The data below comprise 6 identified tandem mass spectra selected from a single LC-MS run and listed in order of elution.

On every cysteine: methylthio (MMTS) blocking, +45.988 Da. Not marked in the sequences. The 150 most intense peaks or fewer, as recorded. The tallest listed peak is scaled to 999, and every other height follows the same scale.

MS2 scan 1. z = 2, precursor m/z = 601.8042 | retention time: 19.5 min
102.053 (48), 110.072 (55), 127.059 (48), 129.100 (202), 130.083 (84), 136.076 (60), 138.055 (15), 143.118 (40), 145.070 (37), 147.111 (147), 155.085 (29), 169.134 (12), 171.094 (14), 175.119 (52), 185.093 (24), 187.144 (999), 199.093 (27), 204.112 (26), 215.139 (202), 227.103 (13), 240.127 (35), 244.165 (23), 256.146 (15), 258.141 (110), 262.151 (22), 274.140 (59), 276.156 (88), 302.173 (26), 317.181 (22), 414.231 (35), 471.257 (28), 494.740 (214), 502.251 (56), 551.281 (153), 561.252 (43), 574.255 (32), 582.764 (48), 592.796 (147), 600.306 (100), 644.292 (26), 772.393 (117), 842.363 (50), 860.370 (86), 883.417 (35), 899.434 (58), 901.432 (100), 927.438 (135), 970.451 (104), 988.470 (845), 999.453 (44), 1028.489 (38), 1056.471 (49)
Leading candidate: TLSENRPEEK, probability 99%
Modifications: none
Matched intensity: 66%
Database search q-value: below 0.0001
Protein: AT-hook containing transcription factor 1 (AHCTF1, A0A8V0Y5R2)
Annotation: 147.111 y1; 187.144 a2; 215.139 b2; 227.103 int. PE; 258.141 y2-H2O; 276.156 y2; 302.173 b3; 494.740 y8(2+); 502.251 y4; 551.281 y9(2+); 592.796 parent-H2O(2+); 772.393 y6; 883.417 y7-H2O; 901.432 y7; 970.451 y8-H2O; 988.470 y8

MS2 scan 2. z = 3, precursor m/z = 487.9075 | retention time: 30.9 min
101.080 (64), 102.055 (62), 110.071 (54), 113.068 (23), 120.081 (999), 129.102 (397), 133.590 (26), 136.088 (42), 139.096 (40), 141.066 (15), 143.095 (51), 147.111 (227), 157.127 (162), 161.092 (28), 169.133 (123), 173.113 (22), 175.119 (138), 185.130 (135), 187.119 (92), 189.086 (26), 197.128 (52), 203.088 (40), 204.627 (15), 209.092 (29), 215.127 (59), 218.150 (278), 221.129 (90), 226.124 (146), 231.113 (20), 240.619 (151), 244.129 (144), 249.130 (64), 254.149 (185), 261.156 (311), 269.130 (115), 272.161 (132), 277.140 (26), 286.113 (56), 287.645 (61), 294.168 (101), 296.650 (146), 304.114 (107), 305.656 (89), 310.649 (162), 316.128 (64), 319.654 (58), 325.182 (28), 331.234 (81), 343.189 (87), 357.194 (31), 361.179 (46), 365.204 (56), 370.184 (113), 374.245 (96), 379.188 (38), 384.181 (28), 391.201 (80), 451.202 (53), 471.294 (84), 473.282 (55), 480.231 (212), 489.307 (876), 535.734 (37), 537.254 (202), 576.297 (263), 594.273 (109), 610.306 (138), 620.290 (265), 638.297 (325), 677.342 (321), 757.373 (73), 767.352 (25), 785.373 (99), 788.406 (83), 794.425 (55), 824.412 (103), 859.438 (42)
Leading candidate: RHADGTFTSDINK, probability 99%
Modifications: none
Matched intensity: 54%
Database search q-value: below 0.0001
Protein: Pro-glucagon (GCG, P68259)
Annotation: 110.071 Imm-H; 120.081 Imm-F; 129.102 y1-H2O; 147.111 y1; 161.092 int. TS-CO; 189.086 int. TS; 240.619 b4(2+); 244.129 y2-NH3; 261.156 y2; 269.130 b5(2+); 277.140 b2-NH3; 294.168 b2; 304.114 int. TSD; 310.649 b6-H2O(2+); 319.654 b6(2+); 365.204 b3; 374.245 y3; 384.181 b7-H2O(2+); 480.231 b4; 535.734 b10-H2O(2+); 537.254 b5; 576.297 y5; 610.306 a6; 620.290 b6-H2O; 638.297 b6; 677.342 y6; 757.373 a7; 767.352 b7-H2O; 785.373 b7; 824.412 y7

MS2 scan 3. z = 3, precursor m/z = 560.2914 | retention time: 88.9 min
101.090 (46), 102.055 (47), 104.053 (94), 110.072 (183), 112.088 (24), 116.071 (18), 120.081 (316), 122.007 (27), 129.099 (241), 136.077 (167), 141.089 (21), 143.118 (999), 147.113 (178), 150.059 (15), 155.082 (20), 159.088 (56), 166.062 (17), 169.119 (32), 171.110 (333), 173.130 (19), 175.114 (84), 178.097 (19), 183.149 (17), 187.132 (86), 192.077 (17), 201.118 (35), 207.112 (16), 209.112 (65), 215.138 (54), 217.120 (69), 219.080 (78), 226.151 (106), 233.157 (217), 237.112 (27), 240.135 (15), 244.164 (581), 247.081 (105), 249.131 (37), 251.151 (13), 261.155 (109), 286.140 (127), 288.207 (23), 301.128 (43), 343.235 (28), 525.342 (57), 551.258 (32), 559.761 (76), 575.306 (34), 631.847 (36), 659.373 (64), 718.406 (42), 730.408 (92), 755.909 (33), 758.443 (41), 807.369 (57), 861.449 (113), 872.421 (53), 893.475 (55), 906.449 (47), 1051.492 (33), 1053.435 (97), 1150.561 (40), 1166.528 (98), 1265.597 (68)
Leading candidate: GIDMLNAAHEGNLVPK, probability 99%
Modifications: none
Matched intensity: 45%
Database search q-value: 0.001
Protein: Inter-alpha-trypsin inhibitor heavy chain H3 (ITIH3, A0A8V1AHC2)
Annotation: 102.055 Imm-E; 104.053 Imm-M; 110.072 Imm-H; 143.118 a2; 147.113 y1; 171.110 b2; 244.164 y2; 286.140 b3; 343.235 y3; 575.306 y11(2+); 631.847 y12(2+); 893.475 y8

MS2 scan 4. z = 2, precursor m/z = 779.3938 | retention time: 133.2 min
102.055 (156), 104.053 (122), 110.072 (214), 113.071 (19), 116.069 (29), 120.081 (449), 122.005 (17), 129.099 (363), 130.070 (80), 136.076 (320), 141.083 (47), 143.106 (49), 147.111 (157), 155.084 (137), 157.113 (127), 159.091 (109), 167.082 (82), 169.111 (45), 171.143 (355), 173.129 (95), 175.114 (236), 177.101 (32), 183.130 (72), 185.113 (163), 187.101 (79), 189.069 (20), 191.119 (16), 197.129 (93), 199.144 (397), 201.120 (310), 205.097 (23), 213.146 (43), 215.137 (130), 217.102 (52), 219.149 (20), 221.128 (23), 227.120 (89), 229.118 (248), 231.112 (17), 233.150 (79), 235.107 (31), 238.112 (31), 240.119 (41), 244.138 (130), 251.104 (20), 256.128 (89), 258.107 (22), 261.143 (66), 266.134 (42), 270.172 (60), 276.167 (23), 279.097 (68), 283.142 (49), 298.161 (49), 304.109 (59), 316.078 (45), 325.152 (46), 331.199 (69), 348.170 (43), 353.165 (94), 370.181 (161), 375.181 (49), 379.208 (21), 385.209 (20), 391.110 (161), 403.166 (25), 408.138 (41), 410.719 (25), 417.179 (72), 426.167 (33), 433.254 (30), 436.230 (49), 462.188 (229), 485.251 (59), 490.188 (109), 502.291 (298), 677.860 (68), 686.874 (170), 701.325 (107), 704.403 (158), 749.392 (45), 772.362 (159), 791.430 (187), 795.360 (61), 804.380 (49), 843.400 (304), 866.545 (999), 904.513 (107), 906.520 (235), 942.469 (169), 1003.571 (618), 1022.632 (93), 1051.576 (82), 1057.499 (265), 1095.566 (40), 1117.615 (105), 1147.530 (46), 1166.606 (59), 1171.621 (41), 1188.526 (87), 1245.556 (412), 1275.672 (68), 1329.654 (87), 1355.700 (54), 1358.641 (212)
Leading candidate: VEYDFLSPYLSPK, probability 95%
Modifications: none
Matched intensity: 19%
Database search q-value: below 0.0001
Protein: Transferrin receptor protein 1 (TFRC, Q90997)
Annotation: 102.055 Imm-E; 120.081 Imm-F; 136.076 Imm-Y; 147.111 y1; 201.120 a2; 229.118 b2; 331.199 y3; 704.403 y6; 791.430 y7; 904.513 y8; 1051.576 y9; 1166.606 y10; 1329.654 y11
Likely also present: VVIGMDVAASEFYR (2+, m/z 778.89): 199.144 b2; 485.251 y3; 701.325 y5; 772.362 y6; 843.400 y7; 942.469 y8; 1057.499 y9; 1188.526 y10; 1245.556 y11; 1358.641 y12

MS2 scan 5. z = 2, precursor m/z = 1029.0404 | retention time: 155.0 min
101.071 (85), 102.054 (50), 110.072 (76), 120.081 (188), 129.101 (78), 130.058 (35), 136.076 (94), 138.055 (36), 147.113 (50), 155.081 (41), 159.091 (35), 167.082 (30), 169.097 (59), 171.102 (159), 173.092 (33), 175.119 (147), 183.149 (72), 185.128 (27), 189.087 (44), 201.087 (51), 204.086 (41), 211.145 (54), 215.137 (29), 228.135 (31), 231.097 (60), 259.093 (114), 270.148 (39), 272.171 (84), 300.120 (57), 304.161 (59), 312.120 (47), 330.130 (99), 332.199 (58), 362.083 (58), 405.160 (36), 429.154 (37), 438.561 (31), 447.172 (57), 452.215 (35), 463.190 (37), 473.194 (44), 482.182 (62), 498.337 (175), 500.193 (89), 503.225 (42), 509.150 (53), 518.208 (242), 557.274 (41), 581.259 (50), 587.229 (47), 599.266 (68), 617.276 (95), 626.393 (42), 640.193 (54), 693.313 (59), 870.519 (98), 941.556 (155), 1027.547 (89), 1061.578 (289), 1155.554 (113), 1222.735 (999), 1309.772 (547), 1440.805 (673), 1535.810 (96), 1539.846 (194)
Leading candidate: STEEAVMSPAIAIMQPILR, probability 99%
Modifications: none
Matched intensity: 62%
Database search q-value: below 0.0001
Protein: Inositol 1,4,5-trisphosphate receptor (ITPR2, F1P1X4)
Annotation: 101.071 Imm-Q; 102.054 Imm-E; 169.097 int. PA; 173.092 int. EA-CO; 175.119 y1; 183.149 int. PI-CO; 185.128 int. AI; 189.087 b2; 201.087 int. EA; 211.145 int. PI; 231.097 int. TE; 259.093 int. EE; 300.120 b3-H2O; 312.120 int. EEA-H2O; 330.130 int. EEA; 429.154 b4-H2O; 447.172 b4; 498.337 y4; 500.193 b5-H2O; 518.208 b5; 599.266 b6-H2O; 617.276 b6; 626.393 y5; 870.519 y7; 941.556 y8; 1222.735 y11; 1309.772 y12; 1440.805 y13

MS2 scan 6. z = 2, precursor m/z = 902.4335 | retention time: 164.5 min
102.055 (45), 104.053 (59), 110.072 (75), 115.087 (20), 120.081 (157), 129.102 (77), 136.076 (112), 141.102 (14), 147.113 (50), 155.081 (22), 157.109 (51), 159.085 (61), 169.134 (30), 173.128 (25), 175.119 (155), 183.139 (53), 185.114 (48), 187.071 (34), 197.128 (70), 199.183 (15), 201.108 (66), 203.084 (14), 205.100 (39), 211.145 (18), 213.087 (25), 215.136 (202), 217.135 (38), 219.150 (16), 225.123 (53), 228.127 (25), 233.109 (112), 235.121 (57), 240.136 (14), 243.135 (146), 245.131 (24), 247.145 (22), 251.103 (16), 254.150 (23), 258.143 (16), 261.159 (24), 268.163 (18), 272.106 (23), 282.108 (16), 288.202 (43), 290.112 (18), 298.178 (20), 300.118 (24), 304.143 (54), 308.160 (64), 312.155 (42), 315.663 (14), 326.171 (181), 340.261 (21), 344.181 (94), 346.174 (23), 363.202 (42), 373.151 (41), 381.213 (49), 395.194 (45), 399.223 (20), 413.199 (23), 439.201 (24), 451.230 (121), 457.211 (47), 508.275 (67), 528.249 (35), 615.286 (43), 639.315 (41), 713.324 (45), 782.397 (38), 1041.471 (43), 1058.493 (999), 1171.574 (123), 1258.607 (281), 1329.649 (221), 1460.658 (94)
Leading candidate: ELTMASLPFTFDFER, probability 99%
Modifications: none
Matched intensity: 62%
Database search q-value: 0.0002
Protein: 5'-3' exoribonuclease 2 (XRN2, Q5ZIP4)
Annotation: 102.055 a1; 104.053 Imm-M; 120.081 Imm-F; 157.109 y1-H2O; 175.119 y1; 203.084 int. MA; 211.145 int. LP; 215.136 a2; 217.135 int. PF-CO; 225.123 b2-H2O; 243.135 b2; 245.131 int. PF; 298.178 int. SLP; 326.171 b3-H2O; 344.181 b3; 346.174 int. PFT; 451.230 y3; 457.211 b4-H2O; 528.249 b5-H2O; 615.286 b6-H2O; 713.324 y5; 1041.471 y8-NH3; 1058.493 y8; 1171.574 y9; 1258.607 y10; 1329.649 y11

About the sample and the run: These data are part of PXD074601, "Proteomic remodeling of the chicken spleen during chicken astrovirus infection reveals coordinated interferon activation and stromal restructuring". Sample species: Gallus gallus. The study asks how chicken astrovirus infection, linked to white chick syndrome, changes the spleen proteome. Twenty-one-day-old specific-pathogen-free White Leghorn chickens were orally infected with the virus or given PBS, and spleens taken 4 days later were compared by label-free quantitative proteomics and integrated with earlier RNA-seq data. Conditions of this sample: strain: specific-pathogen-free White Leghorn; material: spleen; time: 4 days post-infection. The enzyme used for digestion was trypsin. Recorded on Q Exactive.